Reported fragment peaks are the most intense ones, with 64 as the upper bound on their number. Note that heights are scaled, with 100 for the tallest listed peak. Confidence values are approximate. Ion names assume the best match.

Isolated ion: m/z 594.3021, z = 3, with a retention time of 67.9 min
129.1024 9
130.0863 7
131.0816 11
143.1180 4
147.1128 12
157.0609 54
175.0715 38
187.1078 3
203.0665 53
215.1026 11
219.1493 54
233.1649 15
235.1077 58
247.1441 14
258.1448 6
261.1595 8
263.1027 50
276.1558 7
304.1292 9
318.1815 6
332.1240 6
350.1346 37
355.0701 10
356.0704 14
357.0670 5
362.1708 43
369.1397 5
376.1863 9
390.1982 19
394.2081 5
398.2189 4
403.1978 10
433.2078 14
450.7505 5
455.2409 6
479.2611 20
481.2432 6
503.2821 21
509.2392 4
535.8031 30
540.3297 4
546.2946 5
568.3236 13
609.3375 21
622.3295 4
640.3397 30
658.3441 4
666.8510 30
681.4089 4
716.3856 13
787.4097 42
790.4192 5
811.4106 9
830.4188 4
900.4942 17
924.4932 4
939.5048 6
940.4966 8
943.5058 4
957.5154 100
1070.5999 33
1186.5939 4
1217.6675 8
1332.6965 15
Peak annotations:
129.1024 y1-H2O
130.0863 y1-NH3
147.1128 y1
175.0715 a2
187.1078 int(VD-CO)
203.0665 b2
215.1026 int(VD)
219.1493 int(FV-CO)
233.1649 int(FL-CO)
235.1077 int(DF-CO)
247.1441 int(FV)
258.1448 y2-H2O
261.1595 int(FL)
263.1027 int(DF)
276.1558 y2
318.1815 int(FLG)
332.1240 b3-H2O
350.1346 b3
362.1708 int(DFV)
376.1863 int(DFL)
390.1982 y3
394.2081 y6++
398.2189 int(LFH)
433.2078 int(DFLG)
450.7505 y7++
455.2409 int(GLFH)
479.2611 y8++
503.2821 y4
509.2392 int(FVDF)
535.8031 y9++
609.3375 y10++
622.3295 y5-H2O
640.3397 y5
658.3441 y11-NH3++
666.8510 y11++
716.3856 y12++
787.4097 y6
900.4942 y7
939.5048 y8-H2O
940.4966 y8-NH3
957.5154 y8
1070.5999 y9
1217.6675 y10
1332.6965 y11
Suggested sequence: SDFVDFLGLFHLNEK
Estimated probability: 99%
Molecular formula: C84H121N19O24
Calculated mass: 1779.8832 Da
Precursor mass error: +0.7 ppm
Intensity explained: 83%
Bonds covered: 13 of 14
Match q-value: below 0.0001
From protein: Nicotinate phosphoribosyltransferase (pncB, Q0K8J9)
Position in protein: 77-91
Species: Cupriavidus necator
Precursor neutral mass: 1779.884 Da
Residues whose order the peaks leave open: S1-D2

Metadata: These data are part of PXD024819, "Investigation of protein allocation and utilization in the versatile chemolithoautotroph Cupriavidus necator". Biological source: Cupriavidus necator H16. The sample: strain: H16 (DSM 428); genome: GCA_000009285.2; material: whole cells; setting: chemostat steady state; medium: minimal medium, ammonium limitation (fructose carbon source); dilution rate: 0.20 per hour. Digestion was done with trypsin. Instrument: Q Exactive HF (fragmentation by HCD).